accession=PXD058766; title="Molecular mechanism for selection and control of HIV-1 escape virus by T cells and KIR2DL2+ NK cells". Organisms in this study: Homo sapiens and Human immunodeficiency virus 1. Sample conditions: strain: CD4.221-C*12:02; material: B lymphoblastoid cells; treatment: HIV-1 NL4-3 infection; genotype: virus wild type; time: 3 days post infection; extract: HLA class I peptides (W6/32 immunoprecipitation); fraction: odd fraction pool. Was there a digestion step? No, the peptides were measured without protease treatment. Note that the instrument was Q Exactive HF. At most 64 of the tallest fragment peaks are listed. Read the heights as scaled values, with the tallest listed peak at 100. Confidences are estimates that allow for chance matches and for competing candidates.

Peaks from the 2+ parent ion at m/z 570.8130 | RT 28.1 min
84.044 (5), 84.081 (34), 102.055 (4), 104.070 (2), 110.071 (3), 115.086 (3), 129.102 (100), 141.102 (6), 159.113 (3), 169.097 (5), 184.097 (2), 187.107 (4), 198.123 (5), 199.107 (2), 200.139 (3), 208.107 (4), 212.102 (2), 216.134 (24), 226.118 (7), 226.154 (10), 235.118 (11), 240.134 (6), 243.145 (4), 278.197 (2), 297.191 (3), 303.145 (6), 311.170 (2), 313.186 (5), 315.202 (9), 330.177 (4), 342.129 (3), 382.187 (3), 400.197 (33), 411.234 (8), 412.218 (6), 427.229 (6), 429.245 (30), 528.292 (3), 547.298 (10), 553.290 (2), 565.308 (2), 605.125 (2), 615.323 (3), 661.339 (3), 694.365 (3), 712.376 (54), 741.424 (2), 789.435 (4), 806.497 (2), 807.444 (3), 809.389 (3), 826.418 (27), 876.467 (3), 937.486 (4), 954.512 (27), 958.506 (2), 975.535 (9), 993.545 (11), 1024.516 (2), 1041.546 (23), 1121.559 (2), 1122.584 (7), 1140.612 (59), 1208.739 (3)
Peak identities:
303.15	y2 +HF
400.20	y3 +P
528.29	y4 +K
615.32	y5 +S
712.38	y6 +P
826.42	y7 +N
954.51	y8 +K
1041.55	y9 +S
187.11	b2 +VS
315.20	b3 +K
429.25	b4 +N
741.42	b7 +PSK
975.54	b9 +PH
382.19	y3-H2O
694.37	y6-H2O
809.39	y7-NH3
937.49	y8-NH3
1024.52	y9-NH3
169.10	b2-H2O
297.19	b3-H2O
411.23	b4-H2O
412.22	b4-NH3
958.51	b9-NH3
159.11	a2
1140.61	precursor
198.12	int(SK-H2O)
212.10	int(NP)
216.13	int(SK)
226.15	int(KP)
235.12	int(PH)
243.15	int(KN)
313.19	int(PSK)
330.18	int(SKN)
427.23	int(SKNP)
547.30	int(PSKPH)
84.08	imm K-NH3
110.07	imm H
Putative IDs: {"VSKNPSKPHF": "99%"}
Elemental formula: C52H81N15O14 | Monoisotopic mass: 1139.6087 Da | Precursor mass error: +2.4 ppm | Bond coverage: 9 of 9 | Protein: Exportin-2 (CSE1L, P55060) | Position in protein: 605-614 | Organism: Homo sapiens